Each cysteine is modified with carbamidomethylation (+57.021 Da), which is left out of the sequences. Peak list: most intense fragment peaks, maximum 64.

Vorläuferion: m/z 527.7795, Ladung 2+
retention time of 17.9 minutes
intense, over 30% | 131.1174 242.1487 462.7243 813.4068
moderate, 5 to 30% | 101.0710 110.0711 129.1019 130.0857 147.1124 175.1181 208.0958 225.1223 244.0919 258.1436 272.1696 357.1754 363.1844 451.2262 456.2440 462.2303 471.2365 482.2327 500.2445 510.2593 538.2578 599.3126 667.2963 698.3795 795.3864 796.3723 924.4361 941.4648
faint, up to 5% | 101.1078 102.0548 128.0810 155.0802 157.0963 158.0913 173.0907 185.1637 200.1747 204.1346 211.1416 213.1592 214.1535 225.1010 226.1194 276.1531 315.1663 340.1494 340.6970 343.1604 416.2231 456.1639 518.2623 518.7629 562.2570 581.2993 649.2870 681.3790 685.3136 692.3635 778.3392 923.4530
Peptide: LQDVVHSEK, probability 0.99
Modified residues: none | Theoretical neutral mass: 1053.5455 Da | Error: -1.0 ppm | Bonds covered: 8 of 8 | Measured neutral mass: 1053.544 Da | Stretches of unproven order: none
Peak assignments: imm Q (101.0710) | imm K (101.1078) | imm E (102.0548) | imm H (110.0711) | y1-H2O (129.1019) | y1-NH3 (130.0857) | y1 (147.1124) | a2 (214.1535) | b2-NH3 (225.1223) | b2 (242.1487) | QD internal (244.0919) | y2-H2O (258.1436) | y2 (276.1531) | b3-NH3 (340.1494) | QDV internal (343.1604) | b3 (357.1754) | y3 (363.1844) | DVVH internal (451.2262) | b4 (456.2440) | y8-H2O 2+ (462.2303) | y8-NH3 2+ (462.7243) | y8 2+ (471.2365) | y4-H2O (482.2327) | y4 (500.2445) | y5-H2O (581.2993) | y5 (599.3126) | b6 (692.3635) | y6 (698.3795) | y7 (813.4068) | y8-H2O (923.4530) | y8-NH3 (924.4361) | y8 (941.4648)

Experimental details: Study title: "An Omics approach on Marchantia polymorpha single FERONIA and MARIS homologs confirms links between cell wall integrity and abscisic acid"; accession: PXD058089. Organism: Marchantia polymorpha. The sample: run type: fraction series; material: thallus with rhizoids; pooled conditions: Tak-1, Tak-2, Mpfer-1, Mpmri-1; extract: strong cation exchange fractionation; fraction: SCX fraction 7. Proteolysis was carried out with trypsin. Recorded with HCD fragmentation (instrument: Q Exactive Plus).